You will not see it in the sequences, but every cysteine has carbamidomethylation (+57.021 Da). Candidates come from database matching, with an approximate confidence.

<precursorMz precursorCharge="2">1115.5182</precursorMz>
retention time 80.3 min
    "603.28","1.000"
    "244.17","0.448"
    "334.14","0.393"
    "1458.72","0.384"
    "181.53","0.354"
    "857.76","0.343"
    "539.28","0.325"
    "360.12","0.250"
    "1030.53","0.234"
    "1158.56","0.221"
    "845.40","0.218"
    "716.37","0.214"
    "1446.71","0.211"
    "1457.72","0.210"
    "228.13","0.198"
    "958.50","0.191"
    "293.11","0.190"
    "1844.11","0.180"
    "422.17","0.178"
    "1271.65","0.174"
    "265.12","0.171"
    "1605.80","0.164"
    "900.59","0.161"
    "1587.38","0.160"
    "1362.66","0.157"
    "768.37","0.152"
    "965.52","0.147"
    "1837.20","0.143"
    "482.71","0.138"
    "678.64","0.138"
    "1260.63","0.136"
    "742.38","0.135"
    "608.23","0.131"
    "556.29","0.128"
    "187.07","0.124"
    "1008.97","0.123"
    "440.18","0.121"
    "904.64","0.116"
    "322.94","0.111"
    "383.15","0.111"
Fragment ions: y2 +PK at 244.17, y5 +PM(ox)D at 603.28, y6 +L at 716.37, y7 +E at 845.40, y8 +I at 958.50, y10 +EA at 1158.56, y11 +I at 1271.65, y13 +GE at 1457.72, b2 +EY at 293.11, b3 +F at 440.18, y5-CH4SO at 539.28, y9-CH4SO at 965.52, b3-H2O at 422.17, b5-H2O at 608.23, a2 at 265.12, internal-FGE at 334.14, internal-PM(ox)D at 360.12
Candidate: EYFGEFGEIEAIELPM(ox)DPK
Estimated confidence: high, 99%
Calculated monoisotopic mass: 2229.0188 Da | Bond coverage: 10 of 18 | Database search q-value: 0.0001 | From protein: Heterogeneous nuclear ribonucleoprotein A/B (HNRNPAB, Q99729) | Species: Homo sapiens | Precursor neutral mass: 2229.022 Da | Order not shown by the fragments: E1-Y2, G4-F6, G7-E8, E10-A11, P15-D17, P18-K19

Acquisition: In terms of species, the sample is from Homo sapiens. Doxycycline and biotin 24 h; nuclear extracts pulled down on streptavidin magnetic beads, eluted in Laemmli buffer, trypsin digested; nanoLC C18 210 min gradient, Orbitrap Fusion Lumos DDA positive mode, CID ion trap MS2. Digestion of the proteins employed trypsin. Acquisition details: instrument Orbitrap Fusion Lumos, fragmentation HCD.